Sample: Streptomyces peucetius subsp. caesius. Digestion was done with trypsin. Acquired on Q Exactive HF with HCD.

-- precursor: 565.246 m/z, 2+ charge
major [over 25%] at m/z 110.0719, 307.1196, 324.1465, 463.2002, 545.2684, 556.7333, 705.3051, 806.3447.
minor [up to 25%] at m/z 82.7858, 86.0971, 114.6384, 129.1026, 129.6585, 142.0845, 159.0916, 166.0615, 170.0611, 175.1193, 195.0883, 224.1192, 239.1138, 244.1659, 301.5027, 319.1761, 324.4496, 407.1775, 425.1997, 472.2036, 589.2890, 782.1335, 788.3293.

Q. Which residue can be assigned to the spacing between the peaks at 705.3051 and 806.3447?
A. The step is 101.0396; threonine (T) has residue mass 101.0477 and matches it.

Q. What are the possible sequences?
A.
1. WHTC(+57.02)PESGR, 0.99

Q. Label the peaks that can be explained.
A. 175.1193 = y1+; 319.1761 = y3+; 545.2684 = y5+; 705.3051 = y6+; 806.3447 = y7+; 472.2036 = y8++; 324.1465 = b2+; 425.1997 = b3+; 788.3293 = y7-H2O+; 463.2002 = y8-H2O++; 407.1775 = b3-H2O+; 556.7333 = precursor-NH3++; 239.1138 = int(HT); 110.0719 = Imm-H; 159.0916 = Imm-W